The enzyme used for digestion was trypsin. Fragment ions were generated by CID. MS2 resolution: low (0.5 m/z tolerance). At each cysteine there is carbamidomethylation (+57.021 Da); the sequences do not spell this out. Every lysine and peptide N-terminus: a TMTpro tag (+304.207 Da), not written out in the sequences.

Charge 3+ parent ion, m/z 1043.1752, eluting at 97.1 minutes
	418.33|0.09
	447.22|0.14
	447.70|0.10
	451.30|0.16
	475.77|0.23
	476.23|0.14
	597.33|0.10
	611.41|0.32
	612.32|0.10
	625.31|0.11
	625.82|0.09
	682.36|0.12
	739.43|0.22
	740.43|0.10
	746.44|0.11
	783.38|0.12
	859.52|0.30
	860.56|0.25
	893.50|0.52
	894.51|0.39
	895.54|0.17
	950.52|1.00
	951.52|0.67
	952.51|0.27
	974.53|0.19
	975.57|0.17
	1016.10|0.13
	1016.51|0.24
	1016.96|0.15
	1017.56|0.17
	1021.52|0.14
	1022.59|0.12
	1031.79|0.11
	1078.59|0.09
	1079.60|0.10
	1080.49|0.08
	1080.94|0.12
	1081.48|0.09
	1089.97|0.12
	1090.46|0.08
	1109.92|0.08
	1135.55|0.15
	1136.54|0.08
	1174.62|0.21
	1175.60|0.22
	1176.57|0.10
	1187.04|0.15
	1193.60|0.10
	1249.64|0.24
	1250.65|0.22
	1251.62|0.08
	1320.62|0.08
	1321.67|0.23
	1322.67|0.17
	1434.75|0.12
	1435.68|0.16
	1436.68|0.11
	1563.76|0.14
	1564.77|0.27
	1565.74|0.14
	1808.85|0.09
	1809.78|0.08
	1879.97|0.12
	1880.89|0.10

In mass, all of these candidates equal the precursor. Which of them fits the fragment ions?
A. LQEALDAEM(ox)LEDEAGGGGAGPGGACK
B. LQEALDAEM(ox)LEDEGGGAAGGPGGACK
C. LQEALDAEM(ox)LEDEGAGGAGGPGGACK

Candidate A.

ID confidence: 99%
Fragment ions:
- 418.33: b1
- 447.22: y6(2+)
- 451.30: y1
- 475.77: y7(2+)
- 611.41: y2
- 612.32: y2 M+1
- 625.31: y12(2+)
- 682.36: y3
- 739.43: y4
- 740.43: y4 M+1
- 746.44: b4
- 859.52: b5
- 893.50: y6
- 950.52: y7
- 951.52: y7 M+1
- 974.53: b6
- 1016.51: b17-H2O(2+)
- 1021.52: y8
- 1078.59: y9
- 1089.97: b19(2+)
- 1174.62: b8
- 1175.60: y11-NH3
- 1176.57: y11-NH3 M+1
- 1249.64: y12
- 1250.65: y12 M+1
- 1320.62: y13
- 1321.67: b9
- 1322.67: b9 M+1
- 1434.75: b10
- 1563.76: b11
- 1564.77: y15
- 1565.74: y15 M+1